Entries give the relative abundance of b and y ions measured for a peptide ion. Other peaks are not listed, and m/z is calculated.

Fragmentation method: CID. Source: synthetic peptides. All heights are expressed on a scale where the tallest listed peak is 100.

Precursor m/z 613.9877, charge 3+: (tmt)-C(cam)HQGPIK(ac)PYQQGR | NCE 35
m/z 328.163 I 5 <b3^2>,
m/z 356.674 I 7 <b4^2>,
m/z 360.199 I 1 <y3>,
m/z 374.690 I 7 <y6^2>,
m/z 390.201 I 1 <b1>,
m/z 405.200 I 4 <b5^2>,
m/z 459.743 I 6 <y7^2>,
m/z 461.742 I 15 <b6^2>,
m/z 488.258 I 8 <y4>,
m/z 516.285 I 2 <y8^2>,
m/z 527.260 I 16 <b2>,
m/z 546.795 I 59 <b7^2>,
m/z 564.812 I 17 <y9^2>,
m/z 593.322 I 39 <y10^2>,
m/z 595.321 I 21 <b8^2>,
m/z 651.321 I 3 <y5>,
m/z 655.318 I 7 <b3>,
m/z 657.352 I 7 <y11^2>,
m/z 676.853 I 3 <b9^2>,
m/z 712.340 I 12 <b4>,
m/z 725.881 I 2 <y12^2>,
m/z 740.882 I 4 <b10^2>,
m/z 748.374 I 100 <y6>,
m/z 833.422 I 5 <b12^2>,
m/z 918.479 I 15 <y7>,
m/z 922.477 I 4 <b6>,
m/z 1031.563 I 2 <y8>,
m/z 1092.582 I 4 <b7>,
m/z 1128.616 I 1 <y9>,
m/z 1185.637 I 2 <y10>

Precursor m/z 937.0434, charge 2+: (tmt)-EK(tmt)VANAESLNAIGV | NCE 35
m/z 586.356 I 1 <y6>,
m/z 600.853 I 3 <b7^2>,
m/z 644.369 I 5 <b8^2>,
m/z 700.911 I 8 <b9^2>,
m/z 716.471 I 1 <b2>,
m/z 757.941 I 37 <y13^2>,
m/z 793.451 I 100 <b11^2>,
m/z 802.430 I 1 <y8>,
m/z 815.539 I 2 <b3>,
m/z 849.993 I 57 <b12^2>,
m/z 873.468 I 27 <y9>,
m/z 878.504 I 22 <b13^2>,
m/z 886.576 I 2 <b4>,
m/z 1000.619 I 2 <b5>,
m/z 1071.656 I 2 <b6>,
m/z 1200.699 I 3 <b7>,
m/z 1400.815 I 2 <b9>

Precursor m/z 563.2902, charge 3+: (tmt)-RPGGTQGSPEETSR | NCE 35
m/z 175.119 I 7 <y1>,
m/z 262.151 I 1 <y2>,
m/z 299.187 I 1 <b4^2>,
m/z 349.711 I 2 <b5^2>,
m/z 359.672 I 15 <y6^2>,
m/z 363.199 I 20 <y3>,
m/z 386.271 I 2 <b1>,
m/z 403.188 I 5 <y7^2>,
m/z 413.740 I 4 <b6^2>,
m/z 442.251 I 1 <b7^2>,
m/z 485.767 I 46 <b8^2>,
m/z 492.241 I 15 <y4>,
m/z 534.293 I 9 <b9^2>,
m/z 540.346 I 9 <b3>,
m/z 546.252 I 100 <y10^2>,
m/z 598.815 I 45 <b10^2>,
m/z 603.273 I 2 <y12^2>,
m/z 621.284 I 7 <y5>,
m/z 651.800 I 2 <y13^2>,
m/z 663.336 I 70 <b11^2>,
m/z 698.415 I 1 <b5>,
m/z 713.860 I 18 <b12^2>,
m/z 718.337 I 22 <y6>,
m/z 757.376 I 10 <b13^2>,
m/z 805.369 I 9 <y7>,
m/z 862.390 I 5 <y8>,
m/z 970.527 I 7 <b8>

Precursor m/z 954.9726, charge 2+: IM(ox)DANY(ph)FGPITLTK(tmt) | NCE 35
m/z 376.276 I 51 <y1>,
m/z 447.191 I 9 <b4>,
m/z 477.323 I 31 <y2>,
m/z 479.810 I 3 <y7^2>,
m/z 561.234 I 7 <b5>,
m/z 590.407 I 29 <y3>,
m/z 691.455 I 63 <y4>,
m/z 731.881 I 7 <y10^2>,
m/z 804.539 I 31 <y5>,
m/z 824.913 I 16 <y12^2>,
m/z 898.431 I 30 <y13^2>,
m/z 901.592 I 100 <y6>,
m/z 958.613 I 9 <y7>,
m/z 1008.353 I 24 <b8>,
m/z 1105.682 I 76 <y8>,
m/z 1218.490 I 23 <b10>,
m/z 1319.538 I 8 <b11>,
m/z 1348.712 I 22 <y9>,
m/z 1432.622 I 7 <b12>,
m/z 1462.754 I 22 <y10>,
m/z 1533.670 I 23 <b13>,
m/z 1648.818 I 5 <y12>

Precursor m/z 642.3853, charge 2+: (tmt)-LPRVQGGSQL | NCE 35
m/z 260.160 I 1 <y2>,
m/z 343.254 I 37 <b1>,
m/z 347.193 I 1 <y3>,
m/z 404.214 I 2 <y4>,
m/z 412.271 I 7 <b5^2>,
m/z 422.735 I 1 <y8^2>,
m/z 440.307 I 4 <b2>,
m/z 440.782 I 2 <b6^2>,
m/z 461.235 I 9 <y5>,
m/z 469.293 I 5 <b7^2>,
m/z 512.809 I 11 <b8^2>,
m/z 576.838 I 38 <b9^2>,
m/z 589.294 I 2 <y6>,
m/z 596.408 I 5 <b3>,
m/z 688.362 I 1 <y7>,
m/z 695.477 I 3 <b4>,
m/z 823.535 I 6 <b5>,
m/z 844.464 I 2 <y8>,
m/z 880.557 I 2 <b6>,
m/z 937.578 I 3 <b7>,
m/z 941.516 I 100 <y9>,
m/z 1024.610 I 6 <b8>,
m/z 1152.669 I 2 <b9>

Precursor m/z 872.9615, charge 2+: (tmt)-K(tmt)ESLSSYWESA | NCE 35
m/z 502.313 I 3 <b5^2>,
m/z 545.829 I 13 <b6^2>,
m/z 587.428 I 2 <b1>,
m/z 627.361 I 38 <b7^2>,
m/z 655.272 I 1 <y5>,
m/z 716.471 I 4 <b2>,
m/z 720.400 I 34 <b8^2>,
m/z 784.922 I 100 <b9^2>,
m/z 803.503 I 2 <b3>,
m/z 828.438 I 42 <b10^2>,
m/z 829.336 I 8 <y7>,
m/z 916.587 I 4 <b4>,
m/z 1003.619 I 4 <b5>,
m/z 1090.651 I 4 <b6>,
m/z 1253.714 I 9 <b7>,
m/z 1439.793 I 3 <b8>

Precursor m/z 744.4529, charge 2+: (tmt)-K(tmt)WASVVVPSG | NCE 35
m/z 260.124 I 4 <y3>,
m/z 515.826 I 11 <b5^2>,
m/z 565.360 I 49 <b6^2>,
m/z 614.895 I 100 <b7^2>,
m/z 663.421 I 2 <b8^2>,
m/z 706.937 I 3 <b9^2>,
m/z 1030.645 I 2 <b5>,
m/z 1129.713 I 4 <b6>,
m/z 1228.782 I 15 <b7>

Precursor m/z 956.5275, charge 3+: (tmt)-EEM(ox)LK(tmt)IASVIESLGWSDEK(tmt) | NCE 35
m/z 359.213 I 4 <b1>,
m/z 376.276 I 31 <y1>,
m/z 488.255 I 8 <b2>,
m/z 505.318 I 62 <y2>,
m/z 553.320 I 9 <b5^2>,
m/z 575.801 I 1 <y8^2>,
m/z 609.862 I 9 <b6^2>,
m/z 620.345 I 20 <y3>,
m/z 635.291 I 3 <b3>,
m/z 640.322 I 4 <y9^2>,
m/z 645.381 I 17 <b7^2>,
m/z 688.897 I 30 <b8^2>,
m/z 696.864 I 4 <y10^2>,
m/z 707.377 I 82 <y4>,
m/z 738.431 I 50 <b9^2>,
m/z 746.398 I 2 <y11^2>,
m/z 748.375 I 6 <b4>,
m/z 789.914 I 3 <y12^2>,
m/z 794.973 I 51 <b10^2>,
m/z 825.433 I 4 <y13^2>,
m/z 859.494 I 92 <b11^2>,
m/z 893.457 I 100 <y5>,
m/z 903.010 I 74 <b12^2>,
m/z 950.478 I 13 <y6>,
m/z 959.552 I 4 <b13^2>,
m/z 988.063 I 88 <b14^2>,
m/z 1060.604 I 5 <y15^2>,
m/z 1063.562 I 21 <y7>,
m/z 1081.103 I 30 <b15^2>,
m/z 1105.633 I 4 <b5>,
m/z 1117.146 I 3 <y16^2>,
m/z 1124.619 I 18 <b16^2>,
m/z 1150.594 I 49 <y8>,
m/z 1182.132 I 31 <b17^2>,
m/z 1190.664 I 6 <y17^2>,
m/z 1218.717 I 4 <b6>,
m/z 1246.653 I 16 <b18^2>,
m/z 1255.185 I 7 <y18^2>,
m/z 1279.637 I 24 <y9>,
m/z 1289.754 I 4 <b7>,
m/z 1376.786 I 1 <b8>,
m/z 1392.721 I 15 <y10>,
m/z 1475.854 I 2 <b9>,
m/z 1491.789 I 3 <y11>,
m/z 1578.821 I 7 <y12>,
m/z 1588.938 I 2 <b10>,
m/z 1649.858 I 2 <y13>

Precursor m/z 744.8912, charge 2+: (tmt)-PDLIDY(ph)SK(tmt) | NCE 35
m/z 376.276 I 11 <y1>,
m/z 442.250 I 100 <b2>,
m/z 463.308 I 8 <y2>,
m/z 555.334 I 30 <b3>,
m/z 668.418 I 35 <b4>,
m/z 706.337 I 90 <y3>,
m/z 783.445 I 91 <b5>,
m/z 821.364 I 35 <y4>,
m/z 934.448 I 33 <y5>,
m/z 1026.475 I 6 <b6>,
m/z 1047.532 I 83 <y6>,
m/z 1113.507 I 6 <b7>,
m/z 1162.559 I 5 <y7>

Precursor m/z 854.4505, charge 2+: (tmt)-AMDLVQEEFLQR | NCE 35
m/z 301.207 I 11 <b1>,
m/z 303.178 I 1 <y2>,
m/z 416.262 I 2 <y3>,
m/z 432.248 I 10 <b2>,
m/z 475.241 I 4 <y7^2>,
m/z 547.275 I 100 <b3>,
m/z 563.330 I 27 <y4>,
m/z 660.359 I 25 <b4>,
m/z 692.373 I 24 <y5>,
m/z 759.427 I 34 <b5>,
m/z 821.415 I 8 <y6>,
m/z 887.486 I 16 <b6>,
m/z 949.474 I 16 <y7>,
m/z 1016.528 I 21 <b7>,
m/z 1048.542 I 16 <y8>,
m/z 1145.571 I 25 <b8>,
m/z 1161.626 I 74 <y9>,
m/z 1276.653 I 11 <y10>,
m/z 1292.639 I 11 <b9>,
m/z 1405.724 I 8 <b10>,
m/z 1407.694 I 14 <y11>,
m/z 1533.782 I 8 <b11>